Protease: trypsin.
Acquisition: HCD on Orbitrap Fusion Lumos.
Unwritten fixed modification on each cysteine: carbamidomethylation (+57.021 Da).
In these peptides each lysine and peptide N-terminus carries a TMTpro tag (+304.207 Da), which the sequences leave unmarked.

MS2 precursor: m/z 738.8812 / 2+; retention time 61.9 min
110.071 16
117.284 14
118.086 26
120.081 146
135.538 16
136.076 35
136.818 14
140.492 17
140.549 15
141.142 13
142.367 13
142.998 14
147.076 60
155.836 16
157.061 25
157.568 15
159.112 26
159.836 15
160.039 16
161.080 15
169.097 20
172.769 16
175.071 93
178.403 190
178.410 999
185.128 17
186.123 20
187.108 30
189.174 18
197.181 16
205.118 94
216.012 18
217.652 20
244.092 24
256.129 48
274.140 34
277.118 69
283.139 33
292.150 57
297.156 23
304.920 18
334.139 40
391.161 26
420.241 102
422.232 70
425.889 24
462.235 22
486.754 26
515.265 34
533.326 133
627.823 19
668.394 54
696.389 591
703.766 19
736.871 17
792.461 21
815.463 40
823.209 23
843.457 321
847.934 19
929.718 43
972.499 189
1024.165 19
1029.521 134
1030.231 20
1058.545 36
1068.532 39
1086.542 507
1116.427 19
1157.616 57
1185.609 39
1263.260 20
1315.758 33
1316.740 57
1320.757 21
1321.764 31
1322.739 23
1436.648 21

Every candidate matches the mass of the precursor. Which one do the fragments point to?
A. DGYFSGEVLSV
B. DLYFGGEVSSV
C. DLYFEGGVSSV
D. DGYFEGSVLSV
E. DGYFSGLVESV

DLYFEGGVSSV, choice C. How many b and y ions does each candidate match? 3 for A, 9 for B, 11 for C, 3 for D and 3 for E.

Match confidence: 99%
Explained peaks: y1 (118.086) | y2 (205.118) | y3 (292.150) | b1 (420.241) | b2 (533.326) | b3 (696.389) | b4 (843.457) | b5 (972.499) | b6 (1029.521) | b7 (1086.542) | b8 (1185.609) | y2-H2O (187.108) | y3-H2O (274.140) | b7-H2O (1068.532) | a3 (668.394) | a4 (815.463) | a7 (1058.545) | a8 (1157.616) | internal SS-CO (147.076) | internal SS-H2O (157.061) | internal SS (175.071) | internal EGG (244.092) | internal FE (277.118) | internal FEG (334.139) | internal FEGG (391.161) | imm F (120.081) | imm Y (136.076)